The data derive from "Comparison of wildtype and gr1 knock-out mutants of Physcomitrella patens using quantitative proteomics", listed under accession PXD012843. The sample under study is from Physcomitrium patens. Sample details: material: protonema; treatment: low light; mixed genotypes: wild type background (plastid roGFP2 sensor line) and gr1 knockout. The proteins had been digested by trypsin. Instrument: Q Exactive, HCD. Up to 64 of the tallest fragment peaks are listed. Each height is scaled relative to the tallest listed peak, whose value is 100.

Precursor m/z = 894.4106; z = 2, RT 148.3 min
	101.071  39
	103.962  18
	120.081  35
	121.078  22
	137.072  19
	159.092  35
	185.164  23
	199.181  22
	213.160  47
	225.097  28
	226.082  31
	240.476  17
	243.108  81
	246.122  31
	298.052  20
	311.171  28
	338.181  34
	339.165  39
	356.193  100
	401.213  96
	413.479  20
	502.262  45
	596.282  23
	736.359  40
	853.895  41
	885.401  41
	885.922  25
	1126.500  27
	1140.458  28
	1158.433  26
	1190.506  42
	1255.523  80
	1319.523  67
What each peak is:
m/z 101.071: a1
m/z 120.081: Imm-F
m/z 225.097: b2-H2O
m/z 226.082: b2-NH3
m/z 243.108: b2
m/z 338.181: b3-H2O
m/z 339.165: b3-NH3
m/z 356.193: b3
m/z 401.213: y3
m/z 502.262: y4
m/z 736.359: y6
m/z 885.401: precursor-H2O^2
m/z 1126.500: y9-CH4SO
m/z 1190.506: y9
m/z 1319.523: y10
Leading candidate: QNLIEC[Carbamidomethyl]M[Oxidation]FSFTPER
Assignment confidence: firm
Other candidates: none in contention
Modifications: carbamidomethylation on C6 and oxidation on M7
Chemical formula: C77H118N20O25S2
Monoisotopic mass: 1786.8018 Da
Precursor mass error: +2.7 ppm
Bond coverage: 7 of 13
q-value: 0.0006
Protein: BAHD family acyltransferase, clade V (LOC112293457, A9RLD4)
Organism: Physcomitrium patens
Neutral mass: 1786.807 Da
Order taken from the database: Q1-N2, C6-F8, S9-F10, P12-R14